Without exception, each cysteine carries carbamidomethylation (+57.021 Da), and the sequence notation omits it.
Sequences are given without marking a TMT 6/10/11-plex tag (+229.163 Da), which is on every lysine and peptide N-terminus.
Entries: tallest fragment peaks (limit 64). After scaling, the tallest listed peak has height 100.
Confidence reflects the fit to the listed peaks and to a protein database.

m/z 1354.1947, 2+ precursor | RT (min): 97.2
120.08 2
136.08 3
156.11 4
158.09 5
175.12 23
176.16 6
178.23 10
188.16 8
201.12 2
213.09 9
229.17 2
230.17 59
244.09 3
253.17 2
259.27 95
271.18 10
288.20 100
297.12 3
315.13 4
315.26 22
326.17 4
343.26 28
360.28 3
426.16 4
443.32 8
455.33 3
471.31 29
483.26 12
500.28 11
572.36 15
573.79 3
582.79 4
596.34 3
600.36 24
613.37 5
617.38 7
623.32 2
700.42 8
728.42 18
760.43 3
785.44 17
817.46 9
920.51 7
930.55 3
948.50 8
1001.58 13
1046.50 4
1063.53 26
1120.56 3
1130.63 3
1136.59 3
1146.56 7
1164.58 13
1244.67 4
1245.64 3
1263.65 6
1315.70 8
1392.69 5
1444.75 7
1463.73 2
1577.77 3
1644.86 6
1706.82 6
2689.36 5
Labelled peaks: 175.12 = y1+, 288.20 = y2+, 500.28 = y4+, 613.37 = y5+, 760.43 = y6+, 817.46 = y7+, 930.55 = y8+, 1001.58 = y9+, 1130.63 = y10+, 1244.67 = y11+, 1315.70 = y12+, 1444.75 = y13+, 1644.86 = y15+, 343.26 = b1+, 471.31 = b2+, 600.36 = b3+, 728.42 = b4+, 785.44 = b5+, 948.50 = b6+, 1063.53 = b7+, 1164.58 = b8+, 1263.65 = b9+, 1392.69 = b10+, 1463.73 = b11+, 1577.77 = b12+, 1706.82 = b13+, 158.09 = y1-NH3+, 271.18 = y2-NH3+, 483.26 = y4-NH3+, 596.34 = y5-NH3+, 1046.50 = b7-NH3+, 1146.56 = b8-H2O+, 1245.64 = b9-H2O+, 315.26 = a1+, 443.32 = a2+, 572.36 = a3+, 700.42 = a4+, 920.51 = a6+, 1136.59 = a8+, 201.12 = TV internal, 213.09 = PD internal, 244.09 = NE internal, 297.12 = EQG-H2O internal, 315.13 = EQG internal, 326.17 = LPD internal, 120.08 = immonium F, 136.08 = immonium Y, 230.17 = whole tag
Rank 1: LQEQGYDTVEANEALGFLPDLR
How sure: 99%
Close rivals: n/a
Formula: C117[13C]4H188N29[15N]O40; Monoisotopic mass: 2706.3704 Da; Mass error: +1.7 ppm; Matched intensity: 78%; Backbone bonds with an ion: 20 of 21; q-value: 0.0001; From protein: Riboflavin biosynthesis protein RibBA (ribBA, P17620); Location: 309-330; Species: Bacillus subtilis; Residues the ladder does not order: P19-D20

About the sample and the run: Sample source (organism): Bacillus subtilis PY79. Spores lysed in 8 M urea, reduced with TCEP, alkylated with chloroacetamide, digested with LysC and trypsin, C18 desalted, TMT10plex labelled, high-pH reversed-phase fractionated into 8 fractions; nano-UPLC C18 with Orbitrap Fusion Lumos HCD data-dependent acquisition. The sample: strain: PY79; material: mature spores; extract: high pH reversed-phase peptide fraction; fraction: 3. Peptides were produced with trypsin as the protease.